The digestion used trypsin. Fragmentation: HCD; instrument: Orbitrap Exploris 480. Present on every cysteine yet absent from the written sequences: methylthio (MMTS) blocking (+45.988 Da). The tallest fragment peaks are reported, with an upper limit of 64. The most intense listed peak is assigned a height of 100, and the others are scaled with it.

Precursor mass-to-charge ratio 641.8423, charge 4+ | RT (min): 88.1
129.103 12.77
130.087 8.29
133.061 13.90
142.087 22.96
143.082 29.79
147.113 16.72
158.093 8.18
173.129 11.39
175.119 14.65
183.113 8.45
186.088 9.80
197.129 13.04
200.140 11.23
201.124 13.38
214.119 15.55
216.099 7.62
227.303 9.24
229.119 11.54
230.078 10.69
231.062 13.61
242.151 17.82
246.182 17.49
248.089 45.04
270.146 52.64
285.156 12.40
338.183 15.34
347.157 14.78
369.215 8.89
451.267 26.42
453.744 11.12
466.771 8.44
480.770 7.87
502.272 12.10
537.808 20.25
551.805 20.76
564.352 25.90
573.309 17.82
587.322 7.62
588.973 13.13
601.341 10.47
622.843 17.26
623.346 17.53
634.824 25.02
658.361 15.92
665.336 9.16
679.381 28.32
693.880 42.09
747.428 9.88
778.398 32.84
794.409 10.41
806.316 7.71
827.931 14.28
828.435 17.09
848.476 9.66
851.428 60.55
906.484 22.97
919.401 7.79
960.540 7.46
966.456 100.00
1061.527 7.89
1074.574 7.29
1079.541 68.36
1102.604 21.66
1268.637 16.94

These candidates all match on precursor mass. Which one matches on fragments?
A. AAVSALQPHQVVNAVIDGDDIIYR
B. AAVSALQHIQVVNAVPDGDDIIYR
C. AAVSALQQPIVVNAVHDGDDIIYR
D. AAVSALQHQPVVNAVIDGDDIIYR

Best fit: D

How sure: 99%
Fragment annotation: 175.119 y1 | 338.183 y2 | 451.267 y3 | 564.352 y4 | 679.381 y5 | 794.409 y6 | 851.428 y7 | 966.456 y8 | 1079.541 y9 | 143.082 b2 | 242.151 b3 | 906.484 b9 | 453.744 b9^2+ | 502.272 b10^2+ | 1102.604 b11 | 551.805 b11^2+ | 601.341 b12^2+ | 658.361 b13^2+ | 693.880 b14^2+ | 158.093 y1-NH3 | 1061.527 y9-H2O | 186.088 internal NA | 197.129 internal PV | 201.124 internal ID-CO | 214.119 internal VN | 229.119 internal ID | 231.062 internal DD | 285.156 internal VNA